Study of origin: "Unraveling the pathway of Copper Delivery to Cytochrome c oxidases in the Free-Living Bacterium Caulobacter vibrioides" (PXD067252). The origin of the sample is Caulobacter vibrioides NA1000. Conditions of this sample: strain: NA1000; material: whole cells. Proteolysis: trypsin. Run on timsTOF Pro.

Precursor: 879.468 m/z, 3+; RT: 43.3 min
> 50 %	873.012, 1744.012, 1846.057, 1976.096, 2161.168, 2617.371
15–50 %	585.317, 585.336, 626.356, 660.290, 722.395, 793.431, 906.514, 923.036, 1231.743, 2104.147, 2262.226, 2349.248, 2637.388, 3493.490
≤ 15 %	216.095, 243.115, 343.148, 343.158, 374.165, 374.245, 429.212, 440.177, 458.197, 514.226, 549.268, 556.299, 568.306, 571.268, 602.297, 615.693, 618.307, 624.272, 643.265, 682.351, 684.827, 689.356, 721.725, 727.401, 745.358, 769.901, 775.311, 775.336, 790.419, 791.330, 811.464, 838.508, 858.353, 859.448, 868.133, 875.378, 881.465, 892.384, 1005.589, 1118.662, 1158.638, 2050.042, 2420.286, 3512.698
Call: TNASTGQMTPATSGVLLVLAHPALER selected as M+1 (prob. 90%)
Mods: none
Intensity explained: 54%
Backbone bonds with an ion: 15 of 25
Observed mass: 2635.382 Da (M+1 peak)
Explained peaks: [(585.336, "y5"), (722.395, "y6"), (793.431, "y7"), (906.514, "y8"), (1005.589, "y9"), (1118.662, "y10"), (1231.743, "y11"), (1744.012, "y17"), (923.036, "y18++"), (1976.096, "y19"), (2104.147, "y20"), (2161.168, "y21"), (2262.226, "y22"), (2349.248, "y23"), (2420.286, "y24"), (216.095, "b2"), (374.165, "b4"), (660.290, "b7"), (791.330, "b8"), (892.384, "b9"), (568.306, "y5-NH3"), (514.226, "b6-H2O"), (643.265, "b7-NH3")]